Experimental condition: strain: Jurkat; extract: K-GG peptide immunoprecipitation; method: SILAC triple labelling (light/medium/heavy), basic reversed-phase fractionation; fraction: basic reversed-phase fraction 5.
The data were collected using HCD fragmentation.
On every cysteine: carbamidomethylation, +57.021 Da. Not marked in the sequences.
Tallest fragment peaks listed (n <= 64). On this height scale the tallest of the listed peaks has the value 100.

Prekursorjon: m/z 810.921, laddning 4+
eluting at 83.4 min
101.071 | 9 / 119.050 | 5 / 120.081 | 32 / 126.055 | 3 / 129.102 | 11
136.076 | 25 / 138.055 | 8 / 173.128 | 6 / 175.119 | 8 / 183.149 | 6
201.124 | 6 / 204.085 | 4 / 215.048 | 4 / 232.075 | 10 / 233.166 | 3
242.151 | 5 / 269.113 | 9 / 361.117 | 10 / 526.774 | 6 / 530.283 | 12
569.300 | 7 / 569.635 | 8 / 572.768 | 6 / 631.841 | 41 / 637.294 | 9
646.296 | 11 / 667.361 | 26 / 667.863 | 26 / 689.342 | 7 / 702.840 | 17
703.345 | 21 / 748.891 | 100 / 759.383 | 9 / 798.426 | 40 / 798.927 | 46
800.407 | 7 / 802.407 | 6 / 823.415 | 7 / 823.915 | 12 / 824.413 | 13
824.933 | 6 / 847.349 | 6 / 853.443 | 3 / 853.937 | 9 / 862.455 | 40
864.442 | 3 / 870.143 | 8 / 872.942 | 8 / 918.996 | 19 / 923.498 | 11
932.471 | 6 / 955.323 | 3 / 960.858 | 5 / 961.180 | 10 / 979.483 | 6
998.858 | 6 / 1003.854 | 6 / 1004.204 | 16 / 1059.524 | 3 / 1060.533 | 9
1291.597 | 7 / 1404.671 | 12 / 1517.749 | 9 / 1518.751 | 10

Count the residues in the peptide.
28 residues in total.

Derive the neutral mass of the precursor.
M = (m/z − 1.00728) × 4 = 3239.655 Da.

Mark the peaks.
ion	m/z
y1+ +R	175.12
y4+ +AFH	530.28
y9++	526.77
y11++ +PL	631.84
y12++ +A	667.36
y13++ +Y	748.89
y14++ +V	798.43
y15++ +Q	862.46
y16++ +L	919.00
y25+++	960.86
y26+++ +E	1003.85
b2+ +AC	232.08
b3+ +E	361.12
b7+	847.35
b10++ +PLS	572.77
b11+ +F	1291.60
b11++	646.30
b12+ +L	1404.67
b12++	702.84
b13+ +L	1517.75
b13++	759.38
b14++ +Q	823.42
b15++ +V	872.94
y15-H2O++	853.44
y15-NH3++	853.94
b11-H2O++	637.29
b15-NH3++	864.44
LS-CO internal	173.13
LS internal	201.12
LQ internal	242.15
imm Q	101.07
imm F	120.08
imm Y	136.08
y12++ isotope	667.86
b12++ isotope	703.35
y14++ isotope	798.93
b14++ isotope	823.92
b14++ 2nd isotope	824.41
b13+ isotope	1518.75

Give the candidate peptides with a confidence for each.
ACELCGRPLSFLLQVYAPLPGRPDAFHR
Confidence in the match: secure
Other candidates: none in contention

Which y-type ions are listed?
y1, y4, y9, y11, y12, y13, y14, y15, y16, y25 and y26.

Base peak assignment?
Assignment for m/z 748.891: y13++, i.e. the last 13 residues (YAPLPGRPDAFHR), charge 2+.

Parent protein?
Programmed cell death protein 2 (PDCD2, Q16342), residues 50 to 77.